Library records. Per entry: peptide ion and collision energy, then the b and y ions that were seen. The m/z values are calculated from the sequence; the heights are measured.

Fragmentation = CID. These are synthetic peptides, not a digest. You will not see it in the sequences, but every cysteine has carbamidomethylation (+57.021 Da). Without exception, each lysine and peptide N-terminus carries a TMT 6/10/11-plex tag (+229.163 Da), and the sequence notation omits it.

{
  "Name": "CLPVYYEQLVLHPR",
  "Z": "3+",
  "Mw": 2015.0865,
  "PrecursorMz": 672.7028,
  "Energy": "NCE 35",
  "data": [[272.172, 36, "y2"], [367.737, 2, "y6(2+)"], [390.201, 7, "b1"], [409.231, 52, "y3"], [431.767, 23, "y7(2+)"], [496.288, 5, "y8(2+)"], [503.285, 20, "b2"], [522.315, 59, "y4"], [600.338, 16, "b3"], [621.383, 77, "y5"], [659.351, 34, "y10(2+)"], [699.406, 89, "b4"], [708.885, 14, "y11(2+)"], [734.467, 36, "y6"], [757.412, 14, "y12(2+)"], [813.954, 2, "y13(2+)"], [862.526, 100, "y7"], [872.968, 70, "b12(2+)"], [921.495, 30, "b13(2+)"], [991.568, 14, "y8"], [1025.533, 32, "b6"], [1154.632, 16, "y9"], [1282.634, 7, "b8"], [1607.870, 2, "b11"]]
}

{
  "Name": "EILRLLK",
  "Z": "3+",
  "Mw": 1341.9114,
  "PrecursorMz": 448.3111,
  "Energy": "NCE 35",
  "data": [[188.642, 6, "y1(2+)"], [245.184, 4, "y2(2+)"], [301.726, 7, "y3(2+)"], [359.213, 22, "b1"], [371.245, 91, "b4(2+)"], [376.276, 81, "y1"], [379.776, 10, "y4(2+)"], [427.787, 11, "b5(2+)"], [436.318, 18, "y5(2+)"], [472.297, 29, "b2"], [484.329, 16, "b6(2+)"], [489.360, 53, "y2"], [492.860, 100, "y6(2+)"], [585.381, 39, "b3"], [602.444, 51, "y3"], [741.482, 6, "b4"]]
}

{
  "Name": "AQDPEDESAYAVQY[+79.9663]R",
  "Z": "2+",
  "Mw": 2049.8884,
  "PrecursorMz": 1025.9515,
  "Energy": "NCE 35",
  "data": [[301.207, 2, "b1"], [418.149, 2, "y2"], [429.266, 8, "b2"], [544.293, 100, "b3"], [546.207, 4, "y3"], [645.276, 5, "y4"], [716.313, 8, "y5"], [770.388, 5, "b5"], [879.376, 7, "y6"], [885.415, 42, "b6"], [950.413, 4, "y7"], [1014.458, 4, "b7"], [1037.445, 9, "y8"], [1101.490, 3, "b8"], [1166.488, 18, "y9"], [1172.527, 5, "b9"], [1281.515, 7, "y10"], [1335.590, 8, "b10"], [1406.627, 7, "b11"], [1410.557, 7, "y11"], [1505.696, 7, "b12"], [1507.610, 89, "y12"], [1622.637, 2, "y13"], [1633.754, 2, "b13"], [1876.784, 1, "b14"]]
}

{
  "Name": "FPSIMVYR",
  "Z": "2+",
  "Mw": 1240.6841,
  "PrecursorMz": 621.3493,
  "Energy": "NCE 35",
  "data": [[175.119, 1, "y1"], [338.182, 2, "y2"], [377.239, 40, "b1"], [437.251, 2, "y3"], [474.291, 1, "b2"], [561.323, 2, "b3"], [568.291, 2, "y4"], [674.407, 12, "b4"], [681.375, 2, "y5"], [768.407, 2, "y6"], [805.448, 22, "b5"], [865.460, 100, "y7"], [904.516, 26, "b6"], [1067.580, 13, "b7"]]
}

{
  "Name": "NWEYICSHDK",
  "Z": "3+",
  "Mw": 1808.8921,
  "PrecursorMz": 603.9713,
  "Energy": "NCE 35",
  "data": [[314.684, 33, "y3(2+)"], [344.213, 27, "b1"], [358.200, 20, "y4(2+)"], [376.276, 93, "y1"], [438.216, 27, "y5(2+)"], [491.303, 93, "y2"], [494.758, 20, "y6(2+)"], [530.292, 13, "b2"], [576.289, 60, "y7(2+)"], [628.362, 40, "y3"], [659.335, 60, "b3"], [660.306, 33, "b8(2+)"], [715.394, 53, "y4"], [717.819, 27, "b9(2+)"], [733.850, 100, "y9(2+)"], [822.398, 73, "b4"], [875.424, 33, "y5"], [935.482, 47, "b5"], [1095.513, 13, "b6"], [1182.545, 13, "b7"]]
}

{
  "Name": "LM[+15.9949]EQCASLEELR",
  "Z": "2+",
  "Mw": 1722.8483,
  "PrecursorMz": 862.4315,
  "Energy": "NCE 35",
  "data": [[288.203, 67, "y2"], [343.254, 33, "b1"], [489.240, 100, "y8(2+)"], [619.332, 33, "b3"], [817.441, 33, "y7"], [1105.531, 67, "y9"], [1234.573, 67, "y10"], [1307.617, 33, "b9"], [1436.660, 67, "b10"], [1549.744, 33, "b11"]]
}

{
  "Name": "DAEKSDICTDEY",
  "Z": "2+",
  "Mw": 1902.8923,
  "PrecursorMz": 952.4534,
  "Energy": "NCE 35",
  "data": [[345.197, 11, "b1"], [416.234, 2, "b2"], [545.277, 6, "b3"], [552.800, 54, "b6(2+)"], [609.343, 10, "b7(2+)"], [680.319, 1, "y9(2+)"], [687.229, 2, "y5"], [689.358, 11, "b8(2+)"], [739.882, 9, "b9(2+)"], [797.395, 100, "b10(2+)"], [800.313, 4, "y6"], [861.916, 47, "b11(2+)"], [902.535, 6, "b4"], [989.567, 1, "b5"], [1104.594, 21, "b6"], [1217.678, 8, "b7"], [1359.630, 5, "y9"], [1488.673, 1, "y10"], [1559.710, 8, "y11"]]
}

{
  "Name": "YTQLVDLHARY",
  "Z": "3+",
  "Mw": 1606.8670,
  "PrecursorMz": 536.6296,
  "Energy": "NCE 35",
  "data": [[273.643, 34, "y4(2+)"], [330.185, 40, "y5(2+)"], [338.182, 8, "y2"], [387.698, 24, "y6(2+)"], [393.234, 4, "b1"], [409.219, 49, "y3"], [437.233, 18, "y7(2+)"], [493.775, 8, "y8(2+)"], [494.281, 12, "b2"], [546.278, 64, "y4"], [600.335, 25, "b8(2+)"], [622.340, 83, "b3"], [635.853, 4, "b9(2+)"], [659.362, 27, "y5"], [713.904, 2, "b10(2+)"], [735.424, 89, "b4"], [774.389, 100, "y6"], [834.492, 12, "b5"], [873.458, 25, "y7"], [949.519, 45, "b6"], [986.542, 3, "y8"], [1062.603, 13, "b7"]]
}

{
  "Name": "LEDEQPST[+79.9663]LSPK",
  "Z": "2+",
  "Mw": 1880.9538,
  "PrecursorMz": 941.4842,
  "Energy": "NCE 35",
  "data": [[343.254, 6, "b1"], [376.276, 30, "y1"], [472.297, 17, "b2"], [473.328, 100, "y2"], [519.775, 2, "y7(2+)"], [560.361, 39, "y3"], [583.805, 2, "y8(2+)"], [587.324, 70, "b3"], [648.326, 3, "y9(2+)"], [673.445, 53, "y4"], [716.366, 25, "b4"], [770.361, 6, "y11(2+)"], [844.425, 84, "b5"], [854.459, 9, "y5"], [1028.510, 8, "b7"], [1038.543, 32, "y7"], [1295.645, 7, "y9"], [1322.608, 2, "b9"], [1409.640, 6, "b10"], [1410.672, 10, "y10"], [1506.693, 5, "b11"]]
}

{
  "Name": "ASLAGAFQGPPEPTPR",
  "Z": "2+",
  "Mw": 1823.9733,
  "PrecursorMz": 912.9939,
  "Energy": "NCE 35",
  "data": [[272.172, 2, "y2"], [301.207, 35, "b1"], [388.239, 47, "b2"], [425.725, 15, "y8(2+)"], [470.272, 73, "y4"], [489.754, 5, "y9(2+)"], [501.323, 66, "b3"], [563.288, 5, "y10(2+)"], [572.361, 61, "b4"], [599.315, 7, "y5"], [627.317, 6, "y12(2+)"], [629.382, 46, "b5"], [696.367, 12, "y6"], [700.419, 74, "b6"], [719.378, 6, "y14(2+)"], [762.894, 6, "y15(2+)"], [793.420, 82, "y7"], [847.488, 74, "b7"], [850.442, 86, "y8"], [975.546, 86, "b8"], [978.500, 29, "y9"], [1032.568, 93, "b9"], [1125.569, 55, "y10"], [1129.620, 6, "b10"], [1196.606, 31, "y11"], [1226.673, 2, "b11"], [1253.627, 100, "y12"], [1324.664, 76, "y13"], [1355.716, 78, "b12"], [1437.749, 21, "y14"], [1524.781, 59, "y15"], [1553.816, 9, "b14"], [1650.869, 13, "b15"]]
}

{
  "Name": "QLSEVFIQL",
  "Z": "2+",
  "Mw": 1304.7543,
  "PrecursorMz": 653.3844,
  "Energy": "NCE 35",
  "data": [[260.160, 28, "y2"], [373.245, 10, "y3"], [471.313, 3, "b2"], [520.313, 20, "y4"], [558.345, 3, "b3"], [619.381, 5, "y5"], [687.387, 8, "b4"], [786.456, 43, "b5"], [933.524, 78, "b6"], [1046.608, 100, "b7"]]
}

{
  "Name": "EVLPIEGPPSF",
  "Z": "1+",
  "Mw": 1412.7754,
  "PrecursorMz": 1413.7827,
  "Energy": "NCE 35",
  "data": [[447.224, 12, "y4"], [458.281, 21, "b2"], [504.245, 5, "y5"], [571.365, 61, "b3"], [633.288, 2, "y6"], [668.418, 11, "b4"], [781.502, 35, "b5"], [843.425, 55, "y8"], [910.545, 100, "b6"], [956.509, 14, "y9"], [967.566, 76, "b7"], [1055.577, 3, "y10"], [1064.619, 9, "b8"], [1161.672, 2, "b9"], [1248.704, 15, "b10"]]
}

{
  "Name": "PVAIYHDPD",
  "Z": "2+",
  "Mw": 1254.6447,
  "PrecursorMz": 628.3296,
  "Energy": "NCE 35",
  "data": [[231.098, 7, "y2"], [346.124, 4, "y3"], [415.688, 4, "y7(2+)"], [426.291, 1, "b2"], [455.771, 5, "b6(2+)"], [483.183, 3, "y4"], [497.328, 3, "b3"], [513.284, 100, "b7(2+)"], [561.811, 5, "b8(2+)"], [610.413, 17, "b4"], [646.247, 2, "y5"], [773.476, 15, "b5"], [910.535, 7, "b6"], [1025.562, 17, "b7"]]
}